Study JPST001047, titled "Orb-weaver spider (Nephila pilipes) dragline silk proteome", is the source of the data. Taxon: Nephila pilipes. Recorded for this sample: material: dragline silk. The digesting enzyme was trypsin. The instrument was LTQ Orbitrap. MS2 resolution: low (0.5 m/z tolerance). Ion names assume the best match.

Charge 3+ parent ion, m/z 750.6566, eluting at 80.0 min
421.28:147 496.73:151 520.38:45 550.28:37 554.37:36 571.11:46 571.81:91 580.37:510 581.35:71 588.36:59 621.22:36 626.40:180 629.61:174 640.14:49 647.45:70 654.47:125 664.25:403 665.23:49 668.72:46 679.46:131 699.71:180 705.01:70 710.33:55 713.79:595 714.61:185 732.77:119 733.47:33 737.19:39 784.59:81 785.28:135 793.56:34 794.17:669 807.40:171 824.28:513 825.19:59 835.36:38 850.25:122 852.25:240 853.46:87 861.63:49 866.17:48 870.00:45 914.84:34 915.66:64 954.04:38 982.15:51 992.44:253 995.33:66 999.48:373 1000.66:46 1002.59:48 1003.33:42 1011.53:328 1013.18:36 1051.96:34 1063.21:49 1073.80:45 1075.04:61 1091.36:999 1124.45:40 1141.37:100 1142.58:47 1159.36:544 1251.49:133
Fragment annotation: 421.28 -> y3, 496.73 -> b9++, 580.37 -> y9++, 626.40 -> b11++, 629.61 -> y10++, 664.25 -> b6, 699.71 -> b12++, 713.79 -> y12++, 737.19 -> y6, 794.17 -> y13++, 824.28 -> b7, 825.19 -> b7 isotope, 850.25 -> y14++, 852.25 -> y7, 992.44 -> b9, 995.33 -> b17++, 999.48 -> y8, 1000.66 -> y8 isotope, 1011.53 -> y17++, 1091.36 -> b10, 1159.36 -> y9, 1251.49 -> b11
Proposed peptide: NNPPQIC(+57.02)PAVC(+57.02)FN(+0.98)GC(+57.02)VC(+57.02)NK
How sure: 98%
Not ruled out: nothing close
Formula: C92H144N28O30S4 | Calculated mass: 2248.9486 Da | Precursor error: -0.3 ppm | Protein: TIL domain-containing protein (NPIL_638311, A0A8X6NP39) | Position in protein: 60-78 | Organism: Nephila pilipes | Observed mass: 2248.948 Da | Residues whose order the peaks leave open: P3-Q5, P8-A9, G14-V16, N18-K19